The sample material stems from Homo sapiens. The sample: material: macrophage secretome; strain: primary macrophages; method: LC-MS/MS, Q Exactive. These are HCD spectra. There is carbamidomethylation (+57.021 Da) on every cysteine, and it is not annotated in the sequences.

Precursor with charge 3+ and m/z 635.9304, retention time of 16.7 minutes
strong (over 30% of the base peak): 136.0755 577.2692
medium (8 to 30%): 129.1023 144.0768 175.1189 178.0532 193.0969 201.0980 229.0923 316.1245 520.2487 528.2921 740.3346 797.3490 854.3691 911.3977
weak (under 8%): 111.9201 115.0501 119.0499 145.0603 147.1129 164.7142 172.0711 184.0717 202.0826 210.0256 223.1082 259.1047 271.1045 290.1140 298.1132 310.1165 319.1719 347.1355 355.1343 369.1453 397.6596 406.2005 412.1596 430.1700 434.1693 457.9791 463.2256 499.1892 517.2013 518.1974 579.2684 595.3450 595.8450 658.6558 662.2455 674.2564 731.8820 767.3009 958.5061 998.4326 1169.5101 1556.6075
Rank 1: GNYGGGSGSGGGSGGGYGGGSGSR
Confidence in the match: firm
Runners-up: n/a
Theoretical neutral mass: 1904.7634 Da | Precursor mass error: +3.2 ppm | Cleavages seen: 13 of 23 | Source protein: Keratin, type I cytoskeletal 9 (KRT9, P35527) | Protein's organism: Homo sapiens | Measured neutral mass: 1904.769 Da | Stretches of unproven order: G1-N2, Y3-S9, G22-S23
Ions assigned:
175.1189 → y1
319.1719 → y3
406.2005 → y4
463.2256 → y5
520.2487 → y6
577.2692 → y7
740.3346 → y8
797.3490 → y9
854.3691 → y10
911.3977 → y11
998.4326 → y12
1169.5101 → y15
172.0711 → b2
223.1082 → y5-H2O++
144.0768 → a2
115.0501 → int(GG)
145.0603 → int(GS)
184.0717 → int(GGS-H2O)
202.0826 → int(GGS)
259.1047 → int(GGGS)
136.0755 → imm. Y